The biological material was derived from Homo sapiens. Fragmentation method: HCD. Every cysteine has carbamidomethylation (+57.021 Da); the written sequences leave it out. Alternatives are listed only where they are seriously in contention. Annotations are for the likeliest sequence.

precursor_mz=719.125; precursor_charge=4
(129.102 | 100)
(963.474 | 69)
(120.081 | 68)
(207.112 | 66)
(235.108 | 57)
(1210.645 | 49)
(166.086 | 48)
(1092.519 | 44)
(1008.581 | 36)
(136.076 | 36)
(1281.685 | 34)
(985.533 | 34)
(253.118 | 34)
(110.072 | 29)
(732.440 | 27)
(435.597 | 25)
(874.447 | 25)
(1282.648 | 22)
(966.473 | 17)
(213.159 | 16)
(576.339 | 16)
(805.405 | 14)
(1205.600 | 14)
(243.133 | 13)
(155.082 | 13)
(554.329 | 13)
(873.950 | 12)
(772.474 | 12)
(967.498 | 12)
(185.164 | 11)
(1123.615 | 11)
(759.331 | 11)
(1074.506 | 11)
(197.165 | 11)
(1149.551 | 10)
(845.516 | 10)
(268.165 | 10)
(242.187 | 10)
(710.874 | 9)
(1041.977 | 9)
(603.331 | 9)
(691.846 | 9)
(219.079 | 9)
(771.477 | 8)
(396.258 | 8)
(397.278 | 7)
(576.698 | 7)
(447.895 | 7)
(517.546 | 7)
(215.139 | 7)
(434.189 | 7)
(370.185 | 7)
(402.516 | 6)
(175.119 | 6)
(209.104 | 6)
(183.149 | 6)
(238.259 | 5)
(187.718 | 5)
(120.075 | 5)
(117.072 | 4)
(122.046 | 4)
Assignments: 110.072 [imm(H)]; 120.081 [imm(F)]; 136.076 [imm(Y)]; 155.082 [internal PG]; 166.086 [y1]; 209.104 [internal HA]; 219.079 [internal AM(ox)]; 235.108 [y2-H2O]; 242.187 [b2]; 253.118 [y2]; 268.165 [internal PGI]; 396.258 [internal IKPG]; 576.339 [y5]; 732.440 [y6]; 845.516 [y7]; 966.473 [y17²⁺]; 1008.581 [y8]; 1123.615 [y9]; 1210.645 [y10]; 1281.685 [y11]
Rank 1: KIKPGISAM(ox)ADTPEHASDYLRPLLSF (prob. 90%)
Mods: oxidation on M9; Molecular formula: C129H205N33O39S; Intensity explained: 44%; Cleavages seen: 11 of 25; Protein match: Ectonucleoside triphosphate diphosphohydrolase 7 (ENTPD7, Q9NQZ7); Position in protein: 129-154; Observed mass: 2872.471 Da; Order not shown by the fragments: K1-I2, K3-M9, A10-H15, P22-L24